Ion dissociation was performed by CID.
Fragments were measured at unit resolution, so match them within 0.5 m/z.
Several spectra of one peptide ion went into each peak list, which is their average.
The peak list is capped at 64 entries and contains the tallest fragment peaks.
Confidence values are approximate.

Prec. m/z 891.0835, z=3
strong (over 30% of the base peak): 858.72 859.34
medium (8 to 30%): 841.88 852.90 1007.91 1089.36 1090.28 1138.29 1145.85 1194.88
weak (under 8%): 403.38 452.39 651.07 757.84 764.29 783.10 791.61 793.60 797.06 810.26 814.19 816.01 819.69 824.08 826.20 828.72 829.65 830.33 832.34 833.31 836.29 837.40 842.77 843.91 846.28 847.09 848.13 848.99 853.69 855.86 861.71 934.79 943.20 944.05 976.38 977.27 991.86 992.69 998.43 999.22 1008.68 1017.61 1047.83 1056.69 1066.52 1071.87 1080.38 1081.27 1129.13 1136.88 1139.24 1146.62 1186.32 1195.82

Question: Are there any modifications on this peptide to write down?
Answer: Yes - phosphorylation on S14.

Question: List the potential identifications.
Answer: SPVLYENNNIENVS(ph)DDDKNKRK, 0.99

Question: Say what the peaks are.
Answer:
| m/z | ion |
|---|---|
| 1056.69 | y17^2 |
| 1138.29 | y18^2 |
| 1194.88 | y19^2 |
| 651.07 | y11-H3PO4^2 |
| 943.20 | y16-H3PO4^2 |
| 1007.91 | y17-H3PO4^2 |
| 1089.36 | y18-H3PO4^2 |
| 1145.85 | y19-H3PO4^2 |
| 858.72 | p-H3PO4^3 |

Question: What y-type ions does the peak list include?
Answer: y17, y18 and y19.

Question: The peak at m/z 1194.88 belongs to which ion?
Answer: It is y19^2 at m/z 1194.88: the last 19 residues (LYENNNIENVSDDDKNKRK), charge 2+.